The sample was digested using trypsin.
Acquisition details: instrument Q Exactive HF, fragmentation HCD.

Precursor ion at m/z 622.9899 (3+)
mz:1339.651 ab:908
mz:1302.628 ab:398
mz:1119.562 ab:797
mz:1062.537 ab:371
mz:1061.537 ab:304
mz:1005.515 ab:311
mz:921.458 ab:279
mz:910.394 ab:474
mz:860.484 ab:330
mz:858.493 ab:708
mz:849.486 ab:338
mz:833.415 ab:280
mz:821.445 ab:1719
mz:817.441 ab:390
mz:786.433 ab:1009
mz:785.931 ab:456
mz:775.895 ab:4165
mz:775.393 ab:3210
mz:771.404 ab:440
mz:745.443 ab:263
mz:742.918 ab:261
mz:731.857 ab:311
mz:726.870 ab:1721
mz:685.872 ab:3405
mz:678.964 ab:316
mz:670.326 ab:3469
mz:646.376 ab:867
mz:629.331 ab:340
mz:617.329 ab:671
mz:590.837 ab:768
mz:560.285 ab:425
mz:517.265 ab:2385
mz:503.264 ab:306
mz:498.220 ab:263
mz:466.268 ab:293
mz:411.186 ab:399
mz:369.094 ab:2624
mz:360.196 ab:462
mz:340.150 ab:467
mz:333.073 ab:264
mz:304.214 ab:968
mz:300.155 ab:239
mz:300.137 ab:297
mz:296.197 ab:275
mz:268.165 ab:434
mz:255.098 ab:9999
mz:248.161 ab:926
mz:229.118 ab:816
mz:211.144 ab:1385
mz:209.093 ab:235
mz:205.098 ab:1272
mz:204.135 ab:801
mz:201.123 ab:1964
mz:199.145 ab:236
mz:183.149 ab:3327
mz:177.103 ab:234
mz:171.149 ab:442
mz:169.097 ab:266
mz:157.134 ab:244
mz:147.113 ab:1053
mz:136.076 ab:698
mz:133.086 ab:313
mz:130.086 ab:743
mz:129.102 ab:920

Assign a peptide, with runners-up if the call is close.
FGIPLGYGGPHAAYFATK
Conf.: 0.99
Other candidates: none in contention

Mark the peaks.
147.113 → y1+
248.161 → y2+
466.268 → y4+
629.331 → y5+
771.404 → y7+
1005.515 → y9+
503.264 → y9++
1062.537 → y10+
1119.562 → y11+
560.285 → y11++
1339.651 → y13+
670.326 → y13++
726.870 → y14++
775.393 → y15++
517.265 → y15+++
205.098 → b2+
129.102 → y1-H2O+
130.086 → y1-NH3+
177.103 → a2+
268.165 → internal-GIP
136.076 → imm Y
775.895 → y15++ isotope